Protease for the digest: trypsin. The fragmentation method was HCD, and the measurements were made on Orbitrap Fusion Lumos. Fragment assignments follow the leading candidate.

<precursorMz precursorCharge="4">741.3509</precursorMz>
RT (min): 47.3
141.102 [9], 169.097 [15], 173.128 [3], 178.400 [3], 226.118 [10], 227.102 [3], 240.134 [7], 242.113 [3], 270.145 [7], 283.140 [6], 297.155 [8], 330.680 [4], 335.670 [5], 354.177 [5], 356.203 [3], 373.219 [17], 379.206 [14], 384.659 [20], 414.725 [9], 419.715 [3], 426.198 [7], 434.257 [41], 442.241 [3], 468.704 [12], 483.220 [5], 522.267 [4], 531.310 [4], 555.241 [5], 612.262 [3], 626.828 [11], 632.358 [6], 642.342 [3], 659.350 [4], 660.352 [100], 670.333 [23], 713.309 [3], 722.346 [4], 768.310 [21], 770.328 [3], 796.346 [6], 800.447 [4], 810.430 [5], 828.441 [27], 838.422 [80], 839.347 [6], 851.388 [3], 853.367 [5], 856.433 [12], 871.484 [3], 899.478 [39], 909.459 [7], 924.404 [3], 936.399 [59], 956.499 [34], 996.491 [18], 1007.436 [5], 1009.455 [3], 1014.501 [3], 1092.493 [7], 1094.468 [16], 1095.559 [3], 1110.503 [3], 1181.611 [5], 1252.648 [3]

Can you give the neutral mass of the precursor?
The neutral mass is 2961.374 Da, from (m/z − 1.00728) × 4.

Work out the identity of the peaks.
373.22: y3
768.31: y6
384.66: y6^2+
839.35: y7
936.40: y8
468.70: y8^2+
1007.44: y9
1094.47: y10
434.26: b1
531.31: b2
660.35: b3
828.44: b5
899.48: b6
956.50: b7
1181.61: b9
1252.65: b10
442.24: y4-H3PO4
670.33: y6-H3PO4
335.67: y6-H3PO4^2+
838.42: y8-H3PO4
419.72: y8-H3PO4^2+
909.46: y9-H3PO4
996.49: y10-H3PO4
1095.56: y11-H3PO4
642.34: b3-H2O
810.43: b5-H2O
632.36: a3
800.45: a5
871.48: a6
141.10: internal-PA-CO
169.10: internal-PA
226.12: internal-PQ
227.10: internal-PE
240.13: internal-PAA
283.14: internal-GPQ
297.16: internal-PQA
354.18: internal-AGPQ
426.20: internal-PQAE
522.27: internal-PAAGPQ
555.24: internal-PQAEE

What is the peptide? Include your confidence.
[TMTpro]-EPEPAAGPQAEESATVSAPAPMS[Phospho]PTR (prob. 0.99)

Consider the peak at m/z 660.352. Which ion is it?
For m/z 660.352, the assignment is b3: the first 3 residues (EPE), charge 1+.

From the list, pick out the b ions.
b1, b2, b3, b5, b6, b7, b9 and b10.

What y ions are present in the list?
y3, y6, y7, y8, y9 and y10.